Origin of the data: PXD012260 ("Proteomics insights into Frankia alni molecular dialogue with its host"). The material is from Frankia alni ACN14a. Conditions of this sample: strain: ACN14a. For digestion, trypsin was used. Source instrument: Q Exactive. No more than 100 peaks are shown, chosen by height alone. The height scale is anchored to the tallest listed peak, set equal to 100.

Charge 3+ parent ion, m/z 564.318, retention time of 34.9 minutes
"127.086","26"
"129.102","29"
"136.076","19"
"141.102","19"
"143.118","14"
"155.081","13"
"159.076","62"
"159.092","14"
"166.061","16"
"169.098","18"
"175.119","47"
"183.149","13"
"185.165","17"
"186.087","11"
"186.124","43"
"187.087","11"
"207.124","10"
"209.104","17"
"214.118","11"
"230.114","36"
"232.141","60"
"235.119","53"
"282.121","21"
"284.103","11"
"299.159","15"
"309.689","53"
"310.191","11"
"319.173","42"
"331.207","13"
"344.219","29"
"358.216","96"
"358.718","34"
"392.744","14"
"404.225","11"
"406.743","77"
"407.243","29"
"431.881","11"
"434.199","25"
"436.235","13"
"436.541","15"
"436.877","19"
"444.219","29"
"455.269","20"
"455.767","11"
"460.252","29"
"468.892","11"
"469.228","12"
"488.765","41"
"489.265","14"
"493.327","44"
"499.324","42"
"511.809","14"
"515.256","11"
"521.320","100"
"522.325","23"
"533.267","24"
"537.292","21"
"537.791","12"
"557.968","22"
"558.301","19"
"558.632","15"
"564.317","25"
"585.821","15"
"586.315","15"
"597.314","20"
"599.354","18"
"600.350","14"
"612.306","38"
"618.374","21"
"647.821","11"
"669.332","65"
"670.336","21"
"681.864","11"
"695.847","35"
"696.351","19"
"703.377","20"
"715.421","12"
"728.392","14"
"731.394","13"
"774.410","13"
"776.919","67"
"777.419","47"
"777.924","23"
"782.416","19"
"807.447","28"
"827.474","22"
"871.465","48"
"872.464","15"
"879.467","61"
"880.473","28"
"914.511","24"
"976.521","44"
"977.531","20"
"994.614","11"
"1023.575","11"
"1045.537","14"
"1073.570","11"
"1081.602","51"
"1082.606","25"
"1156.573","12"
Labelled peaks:
521.320,b5
358.216,b7^2
406.743,b8^2
669.332,y7
879.467,y9
232.141,y2
309.689,b6^2
175.119,y1
493.327,a5
976.521,y10
488.765,y10^2
612.306,y6
358.718,b7^2 M+1
407.243,b8^2 M+1
444.219,y4
880.473,y9 M+1
564.317,p^3
522.325,b5 M+1
618.374,b6
537.292,y11^2
670.336,y7 M+1
977.531,y10 M+1
455.269,b9^2
782.416,y8
585.821,y12^2
511.809,b10^2
489.265,y10^2 M+1
537.791,y11^2 M+1
715.421,b7
455.767,b9^2 M+1
515.256,y5
1073.570,y11
310.191,b6^2 M+1
Possible peptides:
1. ARPPVPPPPIGPAPDGR: very strong
Backbone bonds with an ion: 11 of 16
Source protein: 7,8-dihydroneopterin aldolase (folB, Q0RB56)
Location: 127-143
Species: Frankia alni
Measured neutral mass: 1689.932 Da
Probably co-isolated: TGAVSGHPLPAGLVDGSR/3 at m/z 564.30, with b2 159.076, b3 230.114, y3 319.173, y4 434.199, y5 533.267, y7 703.377, y8 774.410, y9 871.465, b12 1045.537, y11 1081.602